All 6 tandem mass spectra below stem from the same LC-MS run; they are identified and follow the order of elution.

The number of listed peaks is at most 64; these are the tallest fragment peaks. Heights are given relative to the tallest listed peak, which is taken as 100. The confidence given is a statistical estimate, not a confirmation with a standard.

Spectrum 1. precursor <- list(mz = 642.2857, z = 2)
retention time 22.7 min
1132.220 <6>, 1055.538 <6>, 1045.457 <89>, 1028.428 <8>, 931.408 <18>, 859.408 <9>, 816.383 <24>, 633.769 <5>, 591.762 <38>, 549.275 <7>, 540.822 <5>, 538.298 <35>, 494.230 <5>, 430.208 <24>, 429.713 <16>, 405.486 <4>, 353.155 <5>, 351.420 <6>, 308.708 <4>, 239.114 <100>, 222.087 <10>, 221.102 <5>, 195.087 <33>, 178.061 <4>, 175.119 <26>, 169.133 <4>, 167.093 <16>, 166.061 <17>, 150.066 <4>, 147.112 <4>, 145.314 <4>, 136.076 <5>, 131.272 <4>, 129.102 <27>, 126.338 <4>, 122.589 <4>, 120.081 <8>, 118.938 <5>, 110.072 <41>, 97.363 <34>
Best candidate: THNDYDYSIR
Reliability: 99%
Calculated monoisotopic mass: 1282.5578 Da
Error: -0.8 ppm
Bond coverage: 6 of 9
Protein: 2,3-dihydroxybenzoate-AMP ligase (Pden_2386, A1B4N1)
Location: 204-213
Observed mass: 1282.557 Da
Residues whose order the peaks leave open: Y5-D6, Y7-I9
Ion assignments:
1132.220 <6> (unassigned), 1055.538 <6> (unassigned), 1045.457 <89> (y8+), 1028.428 <8> (y8-NH3+), 931.408 <18> (y7+), 859.408 <9> (unassigned), 816.383 <24> (y6+), 633.769 <5> (parent-NH3++), 591.762 <38> (y9++), 549.275 <7> (unassigned), 540.822 <5> (unassigned), 538.298 <35> (y4+), 494.230 <5> (unassigned), 430.208 <24> (unassigned), 429.713 <16> (unassigned), 405.486 <4> (unassigned), 353.155 <5> (b3+), 351.420 <6> (unassigned), 308.708 <4> (unassigned), 239.114 <100> (b2+), 222.087 <10> (unassigned), 221.102 <5> (b2-H2O+), 195.087 <33> (unassigned), 178.061 <4> (unassigned), 175.119 <26> (y1+), 169.133 <4> (unassigned), 167.093 <16> (unassigned), 166.061 <17> (unassigned), 150.066 <4> (unassigned), 147.112 <4> (unassigned), 145.314 <4> (unassigned), 136.076 <5> (Y immonium), 131.272 <4> (unassigned), 129.102 <27> (unassigned), 126.338 <4> (unassigned), 122.589 <4> (unassigned), 120.081 <8> (unassigned), 118.938 <5> (unassigned), 110.072 <41> (H immonium), 97.363 <34> (unassigned)

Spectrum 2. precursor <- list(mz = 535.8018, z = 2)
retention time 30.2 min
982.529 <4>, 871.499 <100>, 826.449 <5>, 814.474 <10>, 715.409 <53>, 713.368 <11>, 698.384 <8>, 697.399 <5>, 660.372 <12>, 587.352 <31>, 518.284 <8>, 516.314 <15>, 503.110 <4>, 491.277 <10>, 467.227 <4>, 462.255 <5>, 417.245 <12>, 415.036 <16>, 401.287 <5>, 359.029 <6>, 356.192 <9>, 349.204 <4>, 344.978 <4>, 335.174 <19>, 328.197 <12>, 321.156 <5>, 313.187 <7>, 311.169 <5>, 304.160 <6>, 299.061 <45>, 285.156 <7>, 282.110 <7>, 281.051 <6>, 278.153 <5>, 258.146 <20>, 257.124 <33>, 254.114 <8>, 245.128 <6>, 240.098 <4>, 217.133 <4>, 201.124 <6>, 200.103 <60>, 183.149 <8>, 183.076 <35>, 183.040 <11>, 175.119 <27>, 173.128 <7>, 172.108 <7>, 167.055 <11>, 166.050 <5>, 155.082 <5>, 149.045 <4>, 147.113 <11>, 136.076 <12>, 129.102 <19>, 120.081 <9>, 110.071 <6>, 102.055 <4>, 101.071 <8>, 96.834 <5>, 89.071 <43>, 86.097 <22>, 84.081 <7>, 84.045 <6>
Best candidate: AQGVQAVIER
Reliability: 99%
Calculated monoisotopic mass: 1069.5880 Da
Error: +1.0 ppm
Bond coverage: 8 of 9
Protein: Ornithine carbamoyltransferase (argF, A1B3N7)
Location: 201-210
Observed mass: 1069.589 Da
Residues whose order the peaks leave open: A1-Q2
Ion assignments:
982.529 <4> (y9-NH3+), 871.499 <100> (y8+), 826.449 <5> (unassigned), 814.474 <10> (y7+), 715.409 <53> (y6+), 713.368 <11> (unassigned), 698.384 <8> (y6-NH3+), 697.399 <5> (y6-H2O+), 660.372 <12> (unassigned), 587.352 <31> (y5+), 518.284 <8> (unassigned), 516.314 <15> (y4+), 503.110 <4> (unassigned), 491.277 <10> (y9-H2O++), 467.227 <4> (b5-NH3+), 462.255 <5> (unassigned), 417.245 <12> (y3+), 415.036 <16> (unassigned), 401.287 <5> (unassigned), 359.029 <6> (unassigned), 356.192 <9> (b4+), 349.204 <4> (y6-H2O++), 344.978 <4> (unassigned), 335.174 <19> (unassigned), 328.197 <12> (a4+), 321.156 <5> (unassigned), 313.187 <7> (unassigned), 311.169 <5> (unassigned), 304.160 <6> (y2+), 299.061 <45> (unassigned), 285.156 <7> (internal QGV), 282.110 <7> (unassigned), 281.051 <6> (unassigned), 278.153 <5> (unassigned), 258.146 <20> (unassigned), 257.124 <33> (b3+), 254.114 <8> (unassigned), 245.128 <6> (unassigned), 240.098 <4> (b3-NH3+), 217.133 <4> (unassigned), 201.124 <6> (unassigned), 200.103 <60> (b2+), 183.149 <8> (unassigned), 183.076 <35> (b2-NH3+), 183.040 <11> (unassigned), 175.119 <27> (y1+), 173.128 <7> (unassigned), 172.108 <7> (a2+), 167.055 <11> (unassigned), 166.050 <5> (unassigned), 155.082 <5> (unassigned), 149.045 <4> (unassigned), 147.113 <11> (unassigned), 136.076 <12> (unassigned), 129.102 <19> (unassigned), 120.081 <9> (unassigned), 110.071 <6> (unassigned), 102.055 <4> (E immonium), 101.071 <8> (Q immonium), 96.834 <5> (unassigned), 89.071 <43> (unassigned), 86.097 <22> (L/I immonium), 84.081 <7> (unassigned), 84.045 <6> (E-H2O immonium)

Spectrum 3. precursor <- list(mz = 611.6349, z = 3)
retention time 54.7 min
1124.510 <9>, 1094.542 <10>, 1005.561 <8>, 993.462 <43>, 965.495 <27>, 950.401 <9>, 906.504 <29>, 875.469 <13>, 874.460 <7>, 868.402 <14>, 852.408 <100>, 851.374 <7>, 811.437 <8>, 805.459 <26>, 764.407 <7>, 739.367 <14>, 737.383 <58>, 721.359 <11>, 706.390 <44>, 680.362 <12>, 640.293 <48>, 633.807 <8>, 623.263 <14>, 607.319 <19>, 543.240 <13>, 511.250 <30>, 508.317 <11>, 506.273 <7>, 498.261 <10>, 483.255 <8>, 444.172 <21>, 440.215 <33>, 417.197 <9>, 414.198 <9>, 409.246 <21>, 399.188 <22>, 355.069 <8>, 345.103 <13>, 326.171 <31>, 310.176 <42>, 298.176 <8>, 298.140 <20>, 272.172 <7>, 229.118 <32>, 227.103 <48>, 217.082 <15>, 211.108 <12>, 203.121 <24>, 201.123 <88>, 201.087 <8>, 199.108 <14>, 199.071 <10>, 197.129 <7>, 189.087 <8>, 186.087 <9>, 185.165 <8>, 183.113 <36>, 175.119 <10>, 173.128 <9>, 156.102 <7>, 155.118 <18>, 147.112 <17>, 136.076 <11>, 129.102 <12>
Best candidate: EVPEVNAEIDGGDVVYK
Reliability: 99%
Calculated monoisotopic mass: 1831.8840 Da
Error: -0.6 ppm
Bond coverage: 11 of 16
Protein: Dihydrolipoyllysine-residue succinyltransferase component of 2-oxoglutarate dehydrogenase complex (Pden_0554, A1AZH2)
Location: 353-369
Observed mass: 1831.883 Da
Residues whose order the peaks leave open: E1-V2, E4-A7, G12-D13
Ion assignments:
1124.510 <9> (unassigned), 1094.542 <10> (y10+), 1005.561 <8> (unassigned), 993.462 <43> (unassigned), 965.495 <27> (y9+), 950.401 <9> (unassigned), 906.504 <29> (unassigned), 875.469 <13> (unassigned), 874.460 <7> (unassigned), 868.402 <14> (b8+), 852.408 <100> (y8+), 851.374 <7> (b8-NH3+), 811.437 <8> (unassigned), 805.459 <26> (unassigned), 764.407 <7> (unassigned), 739.367 <14> (b7+), 737.383 <58> (y7+), 721.359 <11> (b7-H2O+), 706.390 <44> (unassigned), 680.362 <12> (y6+), 640.293 <48> (internal PEVNAE), 633.807 <8> (unassigned), 623.263 <14> (unassigned), 607.319 <19> (unassigned), 543.240 <13> (unassigned), 511.250 <30> (internal PEVNA), 508.317 <11> (y4+), 506.273 <7> (unassigned), 498.261 <10> (unassigned), 483.255 <8> (y9++), 444.172 <21> (unassigned), 440.215 <33> (internal PEVN), 417.197 <9> (unassigned), 414.198 <9> (internal EVNA), 409.246 <21> (y3+), 399.188 <22> (unassigned), 355.069 <8> (unassigned), 345.103 <13> (internal DGGD), 326.171 <31> (b3+), 310.176 <42> (y2+), 298.176 <8> (a3+), 298.140 <20> (unassigned), 272.172 <7> (unassigned), 229.118 <32> (b2+), 227.103 <48> (internal PE), 217.082 <15> (unassigned), 211.108 <12> (b2-H2O+), 203.121 <24> (unassigned), 201.123 <88> (a2+), 201.087 <8> (internal AE), 199.108 <14> (internal PE-CO), 199.071 <10> (unassigned), 197.129 <7> (internal VP), 189.087 <8> (unassigned), 186.087 <9> (internal NA), 185.165 <8> (unassigned), 183.113 <36> (unassigned), 175.119 <10> (unassigned), 173.128 <9> (unassigned), 156.102 <7> (unassigned), 155.118 <18> (unassigned), 147.112 <17> (y1+), 136.076 <11> (Y immonium), 129.102 <12> (y1-H2O+)

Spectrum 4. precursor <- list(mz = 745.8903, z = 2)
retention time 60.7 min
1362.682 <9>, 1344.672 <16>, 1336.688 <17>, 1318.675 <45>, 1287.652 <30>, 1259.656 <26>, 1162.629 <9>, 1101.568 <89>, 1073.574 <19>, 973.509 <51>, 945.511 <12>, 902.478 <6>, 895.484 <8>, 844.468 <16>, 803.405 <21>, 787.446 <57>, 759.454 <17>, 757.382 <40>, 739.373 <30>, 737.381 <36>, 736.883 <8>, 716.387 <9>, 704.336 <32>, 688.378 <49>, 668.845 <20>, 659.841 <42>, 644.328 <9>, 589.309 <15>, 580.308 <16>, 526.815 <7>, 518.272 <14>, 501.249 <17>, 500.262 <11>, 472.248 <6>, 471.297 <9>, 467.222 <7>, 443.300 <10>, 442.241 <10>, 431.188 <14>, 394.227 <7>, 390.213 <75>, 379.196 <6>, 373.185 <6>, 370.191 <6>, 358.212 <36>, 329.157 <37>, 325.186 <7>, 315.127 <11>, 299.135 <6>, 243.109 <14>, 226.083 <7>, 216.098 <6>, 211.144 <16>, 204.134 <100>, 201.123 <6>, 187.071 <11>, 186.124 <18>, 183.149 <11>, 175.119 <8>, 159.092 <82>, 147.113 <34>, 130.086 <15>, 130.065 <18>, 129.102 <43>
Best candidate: RGDIFVVGEQWGK
Reliability: 99%
Calculated monoisotopic mass: 1489.7678 Da
Error: -1.1 ppm
Bond coverage: 10 of 12
Protein: Translation initiation factor IF-2 (infB, A1B587)
Location: 551-563
Observed mass: 1489.766 Da
Residues whose order the peaks leave open: R1-D3
Ion assignments:
1362.682 <9> (unassigned), 1344.672 <16> (b12+), 1336.688 <17> (unassigned), 1318.675 <45> (unassigned), 1287.652 <30> (b11+), 1259.656 <26> (a11+), 1162.629 <9> (y10+), 1101.568 <89> (b10+), 1073.574 <19> (a10+), 973.509 <51> (b9+), 945.511 <12> (a9+), 902.478 <6> (y8+), 895.484 <8> (unassigned), 844.468 <16> (b8+), 803.405 <21> (y7+), 787.446 <57> (b7+), 759.454 <17> (a7+), 757.382 <40> (unassigned), 739.373 <30> (unassigned), 737.381 <36> (parent-NH3++), 736.883 <8> (parent-H2O++), 716.387 <9> (unassigned), 704.336 <32> (y6+), 688.378 <49> (b6+), 668.845 <20> (unassigned), 659.841 <42> (unassigned), 644.328 <9> (b11++), 589.309 <15> (b5+), 580.308 <16> (unassigned), 526.815 <7> (unassigned), 518.272 <14> (y4+), 501.249 <17> (y4-NH3+), 500.262 <11> (y4-H2O+), 472.248 <6> (unassigned), 471.297 <9> (unassigned), 467.222 <7> (unassigned), 443.300 <10> (unassigned), 442.241 <10> (b4+), 431.188 <14> (unassigned), 394.227 <7> (b7++), 390.213 <75> (y3+), 379.196 <6> (unassigned), 373.185 <6> (y3-NH3+), 370.191 <6> (unassigned), 358.212 <36> (unassigned), 329.157 <37> (b3+), 325.186 <7> (unassigned), 315.127 <11> (unassigned), 299.135 <6> (unassigned), 243.109 <14> (unassigned), 226.083 <7> (unassigned), 216.098 <6> (unassigned), 211.144 <16> (unassigned), 204.134 <100> (y2+), 201.123 <6> (unassigned), 187.071 <11> (internal GE), 186.124 <18> (y2-H2O+), 183.149 <11> (unassigned), 175.119 <8> (unassigned), 159.092 <82> (W immonium), 147.113 <34> (y1+), 130.086 <15> (y1-NH3+), 130.065 <18> (unassigned), 129.102 <43> (y1-H2O+)

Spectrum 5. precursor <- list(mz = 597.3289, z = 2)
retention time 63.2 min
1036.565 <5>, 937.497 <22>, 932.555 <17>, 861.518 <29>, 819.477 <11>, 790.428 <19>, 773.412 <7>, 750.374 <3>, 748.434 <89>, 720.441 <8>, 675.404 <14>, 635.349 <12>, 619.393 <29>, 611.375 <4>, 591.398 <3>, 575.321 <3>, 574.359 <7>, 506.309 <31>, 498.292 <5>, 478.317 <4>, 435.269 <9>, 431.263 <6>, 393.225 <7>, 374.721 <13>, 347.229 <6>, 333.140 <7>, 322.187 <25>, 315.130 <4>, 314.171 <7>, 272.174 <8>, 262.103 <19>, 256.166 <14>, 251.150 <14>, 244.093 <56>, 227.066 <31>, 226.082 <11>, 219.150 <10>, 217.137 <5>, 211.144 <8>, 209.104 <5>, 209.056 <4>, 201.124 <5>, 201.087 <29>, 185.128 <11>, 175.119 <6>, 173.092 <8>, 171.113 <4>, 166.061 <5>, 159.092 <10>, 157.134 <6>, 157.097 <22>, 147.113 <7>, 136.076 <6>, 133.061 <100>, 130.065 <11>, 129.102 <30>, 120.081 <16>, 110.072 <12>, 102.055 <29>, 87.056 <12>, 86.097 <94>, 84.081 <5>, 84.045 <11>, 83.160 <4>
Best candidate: IHALALELAEN
Reliability: 99%
Calculated monoisotopic mass: 1192.6452 Da
Error: -1.6 ppm
Bond coverage: 9 of 10
Protein: BolA family protein (Pden_1875, A1B376)
Location: 73-83
Observed mass: 1192.643 Da
Residues whose order the peaks leave open: I1-H2
Ion assignments:
1036.565 <5> (unassigned), 937.497 <22> (unassigned), 932.555 <17> (b9+), 861.518 <29> (b8+), 819.477 <11> (unassigned), 790.428 <19> (unassigned), 773.412 <7> (unassigned), 750.374 <3> (unassigned), 748.434 <89> (b7+), 720.441 <8> (a7+), 675.404 <14> (unassigned), 635.349 <12> (unassigned), 619.393 <29> (b6+), 611.375 <4> (unassigned), 591.398 <3> (a6+), 575.321 <3> (unassigned), 574.359 <7> (unassigned), 506.309 <31> (b5+), 498.292 <5> (unassigned), 478.317 <4> (a5+), 435.269 <9> (b4+), 431.263 <6> (b8++), 393.225 <7> (internal HALA), 374.721 <13> (b7++), 347.229 <6> (unassigned), 333.140 <7> (y3+), 322.187 <25> (b3+), 315.130 <4> (y3-H2O+), 314.171 <7> (internal ALE), 272.174 <8> (unassigned), 262.103 <19> (y2+), 256.166 <14> (internal ALA), 251.150 <14> (b2+), 244.093 <56> (y2-H2O+), 227.066 <31> (unassigned), 226.082 <11> (unassigned), 219.150 <10> (unassigned), 217.137 <5> (unassigned), 211.144 <8> (unassigned), 209.104 <5> (internal HA), 209.056 <4> (unassigned), 201.124 <5> (unassigned), 201.087 <29> (internal AE), 185.128 <11> (internal AL), 175.119 <6> (unassigned), 173.092 <8> (internal AE-CO), 171.113 <4> (unassigned), 166.061 <5> (unassigned), 159.092 <10> (unassigned), 157.134 <6> (internal AL-CO), 157.097 <22> (unassigned), 147.113 <7> (unassigned), 136.076 <6> (unassigned), 133.061 <100> (y1+), 130.065 <11> (unassigned), 129.102 <30> (unassigned), 120.081 <16> (unassigned), 110.072 <12> (H immonium), 102.055 <29> (E immonium), 87.056 <12> (N immonium), 86.097 <94> (L/I immonium), 84.081 <5> (unassigned), 84.045 <11> (E-H2O immonium), 83.160 <4> (unassigned)

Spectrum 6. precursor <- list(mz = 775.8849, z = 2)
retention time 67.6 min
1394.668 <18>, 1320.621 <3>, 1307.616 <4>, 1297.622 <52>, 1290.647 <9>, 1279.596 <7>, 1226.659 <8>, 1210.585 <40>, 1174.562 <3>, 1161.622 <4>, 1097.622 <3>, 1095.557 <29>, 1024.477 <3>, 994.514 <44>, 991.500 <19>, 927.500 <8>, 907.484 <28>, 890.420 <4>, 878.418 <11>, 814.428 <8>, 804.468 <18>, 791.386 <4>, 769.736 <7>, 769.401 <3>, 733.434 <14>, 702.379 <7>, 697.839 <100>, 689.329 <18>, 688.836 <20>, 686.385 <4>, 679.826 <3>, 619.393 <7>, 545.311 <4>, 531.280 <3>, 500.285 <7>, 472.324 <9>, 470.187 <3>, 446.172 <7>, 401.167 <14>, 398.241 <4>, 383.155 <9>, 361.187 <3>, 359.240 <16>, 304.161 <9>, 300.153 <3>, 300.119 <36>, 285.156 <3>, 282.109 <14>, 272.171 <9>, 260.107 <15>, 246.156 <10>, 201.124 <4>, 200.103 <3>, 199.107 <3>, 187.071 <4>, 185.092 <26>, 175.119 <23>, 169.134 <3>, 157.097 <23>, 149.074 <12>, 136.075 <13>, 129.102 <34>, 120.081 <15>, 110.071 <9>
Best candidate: GVPSDTSCANFILAR
Reliability: 90%
Protein: Histidinol-phosphate aminotransferase (hisC, Q51687)
Location: 292-306
Observed mass: 1549.755 Da
Ion assignments:
1394.668 <18> (y13+), 1320.621 <3> (unassigned), 1307.616 <4> (unassigned), 1297.622 <52> (y12+), 1290.647 <9> (unassigned), 1279.596 <7> (unassigned), 1226.659 <8> (unassigned), 1210.585 <40> (y11+), 1174.562 <3> (unassigned), 1161.622 <4> (unassigned), 1097.622 <3> (unassigned), 1095.557 <29> (y10+), 1024.477 <3> (unassigned), 994.514 <44> (y9+), 991.500 <19> (unassigned), 927.500 <8> (unassigned), 907.484 <28> (y8+), 890.420 <4> (unassigned), 878.418 <11> (unassigned), 814.428 <8> (unassigned), 804.468 <18> (y7+), 791.386 <4> (unassigned), 769.736 <7> (unassigned), 769.401 <3> (unassigned), 733.434 <14> (y6+), 702.379 <7> (unassigned), 697.839 <100> (y13++), 689.329 <18> (y13-NH3++), 688.836 <20> (y13-H2O++), 686.385 <4> (unassigned), 679.826 <3> (unassigned), 619.393 <7> (y5+), 545.311 <4> (unassigned), 531.280 <3> (unassigned), 500.285 <7> (unassigned), 472.324 <9> (y4+), 470.187 <3> (unassigned), 446.172 <7> (unassigned), 401.167 <14> (internal PSDT), 398.241 <4> (unassigned), 383.155 <9> (unassigned), 361.187 <3> (unassigned), 359.240 <16> (y3+), 304.161 <9> (unassigned), 300.153 <3> (unassigned), 300.119 <36> (internal PSD), 285.156 <3> (unassigned), 282.109 <14> (internal PSD-H2O), 272.171 <9> (unassigned), 260.107 <15> (unassigned), 246.156 <10> (y2+), 201.124 <4> (unassigned), 200.103 <3> (unassigned), 199.107 <3> (unassigned), 187.071 <4> (unassigned), 185.092 <26> (internal PS), 175.119 <23> (y1+), 169.134 <3> (unassigned), 157.097 <23> (b2+), 149.074 <12> (unassigned), 136.075 <13> (unassigned), 129.102 <34> (a2+), 120.081 <15> (F immonium), 110.071 <9> (unassigned)

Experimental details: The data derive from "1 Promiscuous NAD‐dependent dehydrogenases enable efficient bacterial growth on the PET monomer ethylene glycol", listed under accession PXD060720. The material is from Paracoccus denitrificans SD1. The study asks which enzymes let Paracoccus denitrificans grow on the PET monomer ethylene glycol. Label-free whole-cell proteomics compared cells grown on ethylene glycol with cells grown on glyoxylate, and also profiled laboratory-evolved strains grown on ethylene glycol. Sample conditions: material: cells. Enzymatic digestion was performed using trypsin. Setup: Orbitrap Exploris 480, HCD.